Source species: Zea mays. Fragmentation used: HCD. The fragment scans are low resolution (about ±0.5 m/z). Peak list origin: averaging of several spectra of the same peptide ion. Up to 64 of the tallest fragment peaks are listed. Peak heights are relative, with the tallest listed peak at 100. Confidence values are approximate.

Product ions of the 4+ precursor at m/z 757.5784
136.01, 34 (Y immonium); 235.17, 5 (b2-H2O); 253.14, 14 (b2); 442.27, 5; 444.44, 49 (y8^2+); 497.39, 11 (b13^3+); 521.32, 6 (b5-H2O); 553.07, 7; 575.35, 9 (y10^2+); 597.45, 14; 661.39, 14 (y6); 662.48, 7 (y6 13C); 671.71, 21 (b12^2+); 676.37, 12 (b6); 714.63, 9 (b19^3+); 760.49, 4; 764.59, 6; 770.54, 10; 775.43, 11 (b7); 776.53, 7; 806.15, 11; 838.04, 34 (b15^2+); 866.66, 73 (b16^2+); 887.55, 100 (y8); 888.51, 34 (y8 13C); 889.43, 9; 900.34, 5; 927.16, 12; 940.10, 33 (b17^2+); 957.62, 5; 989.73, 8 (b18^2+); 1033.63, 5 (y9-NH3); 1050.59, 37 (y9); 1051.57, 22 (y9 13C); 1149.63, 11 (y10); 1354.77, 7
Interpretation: DHASQHVSDSMM(ox)M(ox)NAGFVYPENTPTTK (0.45); else DHASQHVSDSM(ox)MM(ox)NAGFVYPENTPTTK (0.40); else DHASQHVSDSM(ox)M(ox)MNAGFVYPENTPTTK (0.05)